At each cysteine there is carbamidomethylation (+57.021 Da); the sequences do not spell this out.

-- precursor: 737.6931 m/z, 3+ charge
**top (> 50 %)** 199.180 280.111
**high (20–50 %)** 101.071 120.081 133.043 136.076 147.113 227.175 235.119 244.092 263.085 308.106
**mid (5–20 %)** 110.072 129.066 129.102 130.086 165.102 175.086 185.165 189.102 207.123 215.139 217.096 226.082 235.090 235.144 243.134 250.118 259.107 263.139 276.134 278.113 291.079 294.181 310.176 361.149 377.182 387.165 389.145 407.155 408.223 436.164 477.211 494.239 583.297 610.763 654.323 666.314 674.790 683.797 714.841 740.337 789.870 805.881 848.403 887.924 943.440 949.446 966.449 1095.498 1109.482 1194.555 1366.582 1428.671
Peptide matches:
- LLENYVIEQCTGHAAW(+15.99)YK (confidence 75%)
Precursor neutral mass: 2210.057 Da
Fragment ions: a2 (199.180) | imm. Y (136.076) | b2 (227.175) | imm. C(cam) (133.043) | imm. Q (101.071) | y1 (147.113) | y2 (310.176) | int. ENY (407.155) | imm. H (110.072) | y1-H2O (129.102) | y3-H2O (494.239) | int. ENY-H2O (389.145) | y9 (1109.482) | int. NYV (377.182) | y1-NH3 (130.086) | y12++ (740.337) | y7 (848.403) | y11-H2O++ (674.790) | y5 (654.323) | y11++ (683.797) | b14-H2O++ (805.881) | y11 (1366.582) | y10-NH3++ (610.763) | y8 (949.446) | y13++ (789.870)

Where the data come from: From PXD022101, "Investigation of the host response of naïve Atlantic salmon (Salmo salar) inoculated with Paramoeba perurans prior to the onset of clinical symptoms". organism=Salmo salar. Sample details: material: blood serum. The peptides result from digestion with trypsin. Acquisition: HCD on Q Exactive.